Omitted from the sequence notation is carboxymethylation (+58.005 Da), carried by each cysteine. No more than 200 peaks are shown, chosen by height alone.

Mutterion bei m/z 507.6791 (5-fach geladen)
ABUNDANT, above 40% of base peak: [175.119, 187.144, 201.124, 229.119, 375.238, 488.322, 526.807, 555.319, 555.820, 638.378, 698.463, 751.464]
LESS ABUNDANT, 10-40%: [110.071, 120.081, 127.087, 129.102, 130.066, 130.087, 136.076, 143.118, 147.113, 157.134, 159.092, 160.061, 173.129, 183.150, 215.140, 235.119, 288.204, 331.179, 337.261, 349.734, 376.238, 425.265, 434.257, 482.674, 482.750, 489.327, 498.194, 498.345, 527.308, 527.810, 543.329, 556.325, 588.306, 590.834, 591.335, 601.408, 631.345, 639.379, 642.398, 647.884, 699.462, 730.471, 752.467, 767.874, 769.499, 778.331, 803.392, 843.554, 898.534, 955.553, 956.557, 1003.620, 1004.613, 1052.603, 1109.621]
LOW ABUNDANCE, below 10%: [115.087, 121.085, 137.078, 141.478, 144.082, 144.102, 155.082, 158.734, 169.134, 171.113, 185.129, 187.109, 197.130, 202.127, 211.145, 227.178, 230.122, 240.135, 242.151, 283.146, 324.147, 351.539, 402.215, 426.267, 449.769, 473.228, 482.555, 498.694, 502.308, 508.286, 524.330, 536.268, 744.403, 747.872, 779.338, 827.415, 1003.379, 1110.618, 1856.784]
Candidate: TLQPQHWTTFYKPHAPIISIR
Estimated confidence: almost certain, 99%
PTMs: none
Mass error: -0.1 ppm
Matched intensity: 31%
Bonds covered: 10 of 20
From protein: Rho GTPase-activating protein 29 (ARHGAP29, Q52LW3)
Location: 1157-1177
Species: Homo sapiens
Matched peaks:
* 175.12 = y1 +R
* 288.20 = y2 +I
* 375.24 = y3 +S
* 488.32 = y4 +I
* 601.41 = y5 +I
* 698.46 = y6 +P
* 349.73 = y6^2
* 769.50 = y7 +A
* 1003.62 = y9 +PH
* 502.31 = y9^2
* 647.88 = y11^2 +YK
* 215.14 = b2 +TL
* 197.13 = b2-18
* 187.14 = a2
* 434.26 = int(KPHA)
* 110.07 = imm. H
* 120.08 = imm. F
* 136.08 = imm. Y
* 159.09 = imm. W
* 121.09 = imm. F 13C
* 137.08 = imm. Y 13C
* 376.24 = y3 13C
* 489.33 = y4 13C
* 699.46 = y6 13C
Another precursor seems to contribute: VEIAGPGFINVHLR (3+), giving b2 229.12, y3 425.27, y4 524.33, y5 638.38, y6 751.46, y7 898.53, y8 955.55, y9 1052.60, y10 1109.62

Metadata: Species sampled: Homo sapiens. Sample conditions: material: immortalized podocytes, streptavidin pulldown; treatment: BioID bait Cdc42; genotype: wild type. The protease used was trypsin. Acquisition instrument: Orbitrap Fusion.